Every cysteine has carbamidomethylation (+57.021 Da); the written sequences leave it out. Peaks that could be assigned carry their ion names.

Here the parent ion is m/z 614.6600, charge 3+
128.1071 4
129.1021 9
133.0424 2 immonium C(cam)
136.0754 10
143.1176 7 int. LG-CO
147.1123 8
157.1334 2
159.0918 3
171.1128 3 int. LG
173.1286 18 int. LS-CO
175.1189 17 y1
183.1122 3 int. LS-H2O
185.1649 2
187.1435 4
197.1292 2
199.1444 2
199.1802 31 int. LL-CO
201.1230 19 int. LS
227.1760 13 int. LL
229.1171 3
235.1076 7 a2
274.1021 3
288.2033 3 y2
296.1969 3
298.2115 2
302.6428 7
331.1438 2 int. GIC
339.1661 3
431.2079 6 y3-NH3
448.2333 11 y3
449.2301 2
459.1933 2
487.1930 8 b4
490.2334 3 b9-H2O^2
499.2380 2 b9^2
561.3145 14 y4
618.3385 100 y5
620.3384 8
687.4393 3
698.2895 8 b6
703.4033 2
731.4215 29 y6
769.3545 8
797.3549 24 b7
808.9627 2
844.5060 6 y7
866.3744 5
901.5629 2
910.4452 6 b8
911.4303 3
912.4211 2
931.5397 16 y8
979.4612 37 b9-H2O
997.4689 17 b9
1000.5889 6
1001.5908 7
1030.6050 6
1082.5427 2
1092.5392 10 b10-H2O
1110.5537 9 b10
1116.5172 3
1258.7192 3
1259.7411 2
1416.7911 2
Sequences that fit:
- DFSHPNVLSLLGICLR as its M+1 isotope 90%
Modifications: only the fixed ones
Elemental formula: C82H133N23O23S
Calculated monoisotopic mass: 1839.9665 Da
Matched intensity: 76%
Cleavages seen: 11 of 15
Protein match: Hepatocyte growth factor receptor (MET, P08581)
Taxon: Homo sapiens
Neutral mass: 1840.958 Da (M+1 peak)

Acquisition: Species sampled: Homo sapiens. Digestion was done with trypsin. Frag. method: HCD.